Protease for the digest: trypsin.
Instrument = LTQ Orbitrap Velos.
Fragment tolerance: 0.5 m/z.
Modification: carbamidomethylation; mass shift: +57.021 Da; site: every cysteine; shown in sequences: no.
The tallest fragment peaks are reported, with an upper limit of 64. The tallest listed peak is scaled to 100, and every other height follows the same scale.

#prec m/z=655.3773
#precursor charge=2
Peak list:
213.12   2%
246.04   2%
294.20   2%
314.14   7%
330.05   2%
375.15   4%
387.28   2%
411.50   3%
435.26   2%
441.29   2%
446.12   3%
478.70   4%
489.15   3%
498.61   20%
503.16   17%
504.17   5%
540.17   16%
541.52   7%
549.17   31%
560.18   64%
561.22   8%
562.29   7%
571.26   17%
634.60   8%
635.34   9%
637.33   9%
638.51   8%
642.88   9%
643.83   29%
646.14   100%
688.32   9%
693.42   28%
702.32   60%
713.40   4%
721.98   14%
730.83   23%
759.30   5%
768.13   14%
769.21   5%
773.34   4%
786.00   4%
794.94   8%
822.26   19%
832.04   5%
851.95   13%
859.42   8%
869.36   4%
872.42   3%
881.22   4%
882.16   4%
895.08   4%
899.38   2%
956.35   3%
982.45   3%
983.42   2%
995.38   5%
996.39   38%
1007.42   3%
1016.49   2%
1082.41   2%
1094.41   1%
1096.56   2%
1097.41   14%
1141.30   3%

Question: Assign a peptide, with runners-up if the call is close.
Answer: VLTPELYAELR[Label:13C(6)] (confidence 95%)

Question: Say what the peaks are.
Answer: 294.20 is y2+ | 899.38 is y7+ | 996.39 is y8+ | 498.61 is y8++ | 1097.41 is y9+ | 549.17 is y9++ | 213.12 is b2+ | 314.14 is b3+ | 540.17 is b5+ | 1016.49 is b9+ | 881.22 is y7-H2O+ | 635.34 is b6-H2O+ | 869.36 is b8-H2O+ | 859.42 is a8+ | 646.14 is prec-H2O++